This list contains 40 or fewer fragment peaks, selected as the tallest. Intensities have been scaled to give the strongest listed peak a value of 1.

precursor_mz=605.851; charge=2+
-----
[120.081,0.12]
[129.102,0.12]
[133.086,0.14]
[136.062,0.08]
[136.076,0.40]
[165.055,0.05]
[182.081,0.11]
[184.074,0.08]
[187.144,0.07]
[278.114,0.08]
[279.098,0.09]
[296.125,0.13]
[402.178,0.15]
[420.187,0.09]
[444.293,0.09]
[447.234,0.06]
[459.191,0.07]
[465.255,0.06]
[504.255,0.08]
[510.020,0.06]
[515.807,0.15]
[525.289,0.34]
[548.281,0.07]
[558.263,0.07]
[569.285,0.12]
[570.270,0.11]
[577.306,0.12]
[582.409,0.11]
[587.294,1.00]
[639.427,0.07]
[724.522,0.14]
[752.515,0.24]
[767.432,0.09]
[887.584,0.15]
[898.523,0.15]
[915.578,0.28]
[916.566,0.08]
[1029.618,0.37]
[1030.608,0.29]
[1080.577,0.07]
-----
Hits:
1) RKAIIGLYNY - almost certain
PTMs: none
Molecular formula: C57H91N15O14
Bond coverage: 5 of 9
Species: Homo sapiens
Observed mass: 1209.687 Da
What each peak is:
| m/z | ion |
|---|---|
| 136.076 | Y immonium |
| 182.081 | y1 |
| 278.114 | y2-H2O |
| 279.098 | y2-NH3 |
| 296.125 | y2 |
| 459.191 | y3 |
| 582.409 | b5 |
| 639.427 | b6 |
| 724.522 | a7 |
| 752.515 | b7 |
| 887.584 | a8 |
| 915.578 | b8 |
| 1029.618 | b9 |

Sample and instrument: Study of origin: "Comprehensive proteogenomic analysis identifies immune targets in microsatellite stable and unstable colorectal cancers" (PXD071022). Derived from Homo sapiens. Sample details: material: primary tumor tissue (colon); clinical group: colorectal adenocarcinoma; extract: HLA class I peptides (W6/32 immunoprecipitation). The experiment did not involve protease digestion of the sample. The mass spectrometer used for acquisition was Orbitrap Ascend.